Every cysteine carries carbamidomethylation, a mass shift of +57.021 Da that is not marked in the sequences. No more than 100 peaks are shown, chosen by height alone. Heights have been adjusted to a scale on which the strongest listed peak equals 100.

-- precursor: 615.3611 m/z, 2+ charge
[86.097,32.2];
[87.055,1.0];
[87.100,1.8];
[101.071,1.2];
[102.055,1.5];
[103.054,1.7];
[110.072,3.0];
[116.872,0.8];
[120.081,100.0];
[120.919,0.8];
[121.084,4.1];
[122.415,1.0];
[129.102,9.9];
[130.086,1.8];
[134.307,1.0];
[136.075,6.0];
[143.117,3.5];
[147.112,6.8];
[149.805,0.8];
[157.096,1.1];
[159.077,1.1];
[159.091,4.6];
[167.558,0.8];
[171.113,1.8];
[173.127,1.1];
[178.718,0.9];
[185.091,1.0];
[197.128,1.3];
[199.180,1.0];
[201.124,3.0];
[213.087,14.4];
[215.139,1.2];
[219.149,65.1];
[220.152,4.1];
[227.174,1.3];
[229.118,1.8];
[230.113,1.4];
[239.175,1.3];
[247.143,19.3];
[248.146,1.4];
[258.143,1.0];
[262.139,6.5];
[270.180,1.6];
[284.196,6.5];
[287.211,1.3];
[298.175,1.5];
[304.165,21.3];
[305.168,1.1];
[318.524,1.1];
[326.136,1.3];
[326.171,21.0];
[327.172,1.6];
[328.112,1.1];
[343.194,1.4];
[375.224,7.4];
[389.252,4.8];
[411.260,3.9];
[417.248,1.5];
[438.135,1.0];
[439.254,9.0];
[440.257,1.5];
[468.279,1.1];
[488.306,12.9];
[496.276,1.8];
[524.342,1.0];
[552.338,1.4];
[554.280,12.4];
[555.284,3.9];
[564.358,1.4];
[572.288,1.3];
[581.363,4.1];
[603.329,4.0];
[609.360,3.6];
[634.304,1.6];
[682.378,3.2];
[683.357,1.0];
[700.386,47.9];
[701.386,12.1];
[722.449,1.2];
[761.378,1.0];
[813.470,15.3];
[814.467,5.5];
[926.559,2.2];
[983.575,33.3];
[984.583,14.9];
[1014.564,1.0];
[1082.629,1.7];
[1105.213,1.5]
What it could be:
1. FVGLLPDLLDK | secure, 99%
Share of listed intensity explained: 88% | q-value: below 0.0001 | Observed mass: 1228.708 Da
Annotated peaks:
* 120.081 = imm(F)
* 219.149 = a2
* 700.386 = y6
* 983.575 = y9
* 86.097 = imm(L/I)
* 304.165 = b3
* 326.171 = internal LPD
* 247.143 = b2
* 813.470 = y7
* 984.583 = y9 isotope
* 213.087 = internal PD
* 488.306 = y4
* 554.280 = internal PDLLD
* 701.386 = y6 isotope
* 129.102 = y1-H2O
* 439.254 = internal LLPD
* 375.224 = y3
* 147.112 = y1
* 284.196 = internal GLL
* 262.139 = y2
* 814.467 = y7 isotope
* 389.252 = a4
* 121.084 = imm(F) isotope
* 220.152 = a2 isotope
* 603.329 = y5
* 555.284 = internal PDLLD isotope
* 143.117 = internal GL-CO
* 682.378 = y6-H2O
* 201.124 = internal DL-CO
* 926.559 = y8
* 171.113 = internal GL
* 87.100 = imm(L/I) isotope
* 229.118 = internal DL
* 130.086 = y1-NH3
* 270.180 = internal VGL
* 327.172 = internal LPD isotope
* 440.257 = internal LLPD isotope
* 417.248 = b4
* 248.146 = b2 isotope
* 227.174 = internal LL
* 157.096 = internal VG
* 305.168 = b3 isotope
* 199.180 = internal LL-CO
* 185.091 = internal PD-CO
* 683.357 = y6-NH3

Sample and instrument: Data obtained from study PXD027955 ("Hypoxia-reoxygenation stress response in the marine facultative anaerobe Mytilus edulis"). The sample was sourced from Mytilus edulis. Recorded for this sample: material: digestive gland mitochondria; extract: phosphoprotein enrichment; treatment: hypoxia-reoxygenation (10 min anoxia, 15 min reoxygenation). Protease for the digest: trypsin. Spectrometer: Q Exactive.